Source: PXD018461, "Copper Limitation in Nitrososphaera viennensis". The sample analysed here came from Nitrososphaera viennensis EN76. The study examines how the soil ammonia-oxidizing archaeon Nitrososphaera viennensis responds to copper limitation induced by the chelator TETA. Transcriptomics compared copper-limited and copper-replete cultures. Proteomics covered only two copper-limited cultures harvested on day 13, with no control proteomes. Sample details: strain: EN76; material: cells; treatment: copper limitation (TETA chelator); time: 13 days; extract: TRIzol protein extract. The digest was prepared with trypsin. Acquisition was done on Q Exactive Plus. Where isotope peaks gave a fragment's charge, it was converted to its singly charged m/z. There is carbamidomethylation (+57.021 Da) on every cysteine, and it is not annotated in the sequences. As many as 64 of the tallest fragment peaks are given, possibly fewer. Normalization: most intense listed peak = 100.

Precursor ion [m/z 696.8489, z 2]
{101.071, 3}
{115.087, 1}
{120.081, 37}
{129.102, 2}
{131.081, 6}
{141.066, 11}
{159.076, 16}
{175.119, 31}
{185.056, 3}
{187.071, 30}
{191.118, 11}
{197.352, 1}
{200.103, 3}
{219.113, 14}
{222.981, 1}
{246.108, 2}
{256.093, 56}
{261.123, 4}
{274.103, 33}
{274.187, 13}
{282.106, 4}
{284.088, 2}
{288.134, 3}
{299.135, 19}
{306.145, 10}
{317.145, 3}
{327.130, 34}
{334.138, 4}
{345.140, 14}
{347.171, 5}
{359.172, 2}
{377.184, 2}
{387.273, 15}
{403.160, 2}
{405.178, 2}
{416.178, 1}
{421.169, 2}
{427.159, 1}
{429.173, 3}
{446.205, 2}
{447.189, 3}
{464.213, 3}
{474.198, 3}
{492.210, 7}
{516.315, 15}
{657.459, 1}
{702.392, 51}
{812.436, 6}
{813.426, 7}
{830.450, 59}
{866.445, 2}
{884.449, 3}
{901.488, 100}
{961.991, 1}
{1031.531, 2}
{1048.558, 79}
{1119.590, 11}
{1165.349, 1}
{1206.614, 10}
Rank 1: ADSAFAQWELVR (firm, 99%)
Modified residues: none
Formula: C63H93N17O19
Calculated mass: 1391.6834 Da
Error: -0.1 ppm
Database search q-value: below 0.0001
Protein match: EVE domain-containing protein (NVIE_027790, A0A060HUE9)
Position in protein: 105-116
Taxon: Nitrososphaera viennensis
Precursor neutral mass: 1391.683 Da
Ions assigned:
{101.071, 3} immonium Q
{115.087, 1} ?
{120.081, 37} immonium F
{129.102, 2} ?
{131.081, 6} ?
{141.066, 11} ?
{159.076, 16} a2
{175.119, 31} y1
{185.056, 3} ?
{187.071, 30} b2
{191.118, 11} int AF-CO
{197.352, 1} ?
{200.103, 3} int AQ
{219.113, 14} int AF
{222.981, 1} ?
{246.108, 2} a3
{256.093, 56} b3-H2O
{261.123, 4} ?
{274.103, 33} b3
{274.187, 13} y2
{282.106, 4} ?
{284.088, 2} ?
{288.134, 3} int SAF-H2O
{299.135, 19} ?
{306.145, 10} int SAF
{317.145, 3} a4
{327.130, 34} b4-H2O
{334.138, 4} ?
{345.140, 14} b4
{347.171, 5} int FAQ
{359.172, 2} ?
{377.184, 2} int SAFA
{387.273, 15} y3
{403.160, 2} ?
{405.178, 2} ?
{416.178, 1} ?
{421.169, 2} int DSAF
{427.159, 1} ?
{429.173, 3} ?
{446.205, 2} ?
{447.189, 3} ?
{464.213, 3} a5
{474.198, 3} b5-H2O
{492.210, 7} b5
{516.315, 15} y4
{657.459, 1} ?
{702.392, 51} y5
{812.436, 6} y6-H2O
{813.426, 7} y6-NH3
{830.450, 59} y6
{866.445, 2} ?
{884.449, 3} ?
{901.488, 100} y7
{961.991, 1} ?
{1031.531, 2} y8-NH3
{1048.558, 79} y8
{1119.590, 11} y9
{1165.349, 1} ?
{1206.614, 10} y10